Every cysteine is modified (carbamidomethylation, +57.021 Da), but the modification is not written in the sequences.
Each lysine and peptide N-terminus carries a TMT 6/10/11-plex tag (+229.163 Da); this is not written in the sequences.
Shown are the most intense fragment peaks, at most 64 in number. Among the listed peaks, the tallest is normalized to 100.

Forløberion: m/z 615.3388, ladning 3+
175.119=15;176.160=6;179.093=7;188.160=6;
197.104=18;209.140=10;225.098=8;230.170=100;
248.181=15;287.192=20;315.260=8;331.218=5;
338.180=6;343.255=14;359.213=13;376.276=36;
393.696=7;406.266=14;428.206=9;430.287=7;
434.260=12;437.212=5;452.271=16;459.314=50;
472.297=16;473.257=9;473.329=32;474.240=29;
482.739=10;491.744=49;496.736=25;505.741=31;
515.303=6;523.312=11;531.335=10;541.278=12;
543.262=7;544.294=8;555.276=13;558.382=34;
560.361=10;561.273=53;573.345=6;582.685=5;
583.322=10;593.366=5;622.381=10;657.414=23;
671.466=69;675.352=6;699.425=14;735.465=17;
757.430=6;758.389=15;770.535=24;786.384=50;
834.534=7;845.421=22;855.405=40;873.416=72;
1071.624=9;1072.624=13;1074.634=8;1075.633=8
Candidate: EDSPQSHVLVM(ox)K
P(correct): 0.99
Runners-up: none found
Modifications: oxidation on M11
Formula: C74[13C]8H136N18[15N]2O25S
Monoisotopic mass: 1842.9915 Da
Explained intensity: 60%
Backbone bonds with an ion: 10 of 11
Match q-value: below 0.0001
Species: Mus musculus
Neutral mass: 1842.995 Da
Fragment assignments: [(230.170, "tag ion"), (331.218, "a1"), (359.213, "b1"), (376.276, "y1"), (459.314, "y2-CH4SO"), (474.240, "b2"), (496.736, "b7-H2O 2+"), (505.741, "b7 2+"), (523.312, "y2"), (543.262, "b3-H2O"), (555.276, "b8 2+"), (558.382, "y3-CH4SO"), (561.273, "b3"), (622.381, "y3"), (671.466, "y4-CH4SO"), (735.465, "y4"), (758.389, "a5"), (770.535, "y5-CH4SO"), (786.384, "b5"), (834.534, "y5"), (845.421, "a6"), (855.405, "b6-H2O"), (873.416, "b6")]

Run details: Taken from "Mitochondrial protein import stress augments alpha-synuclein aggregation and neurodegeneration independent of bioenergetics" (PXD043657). The sample was taken from Mus musculus. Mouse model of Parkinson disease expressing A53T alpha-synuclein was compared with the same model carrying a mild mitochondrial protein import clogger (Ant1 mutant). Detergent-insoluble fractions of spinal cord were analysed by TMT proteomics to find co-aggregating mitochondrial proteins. Recorded for this sample: material: spinal cord, Triton X-100 insoluble fraction; extract: 0.5% Triton X-100 insoluble fraction. The proteins had been digested by trypsin. Instrument for these spectra: Orbitrap Fusion Lumos.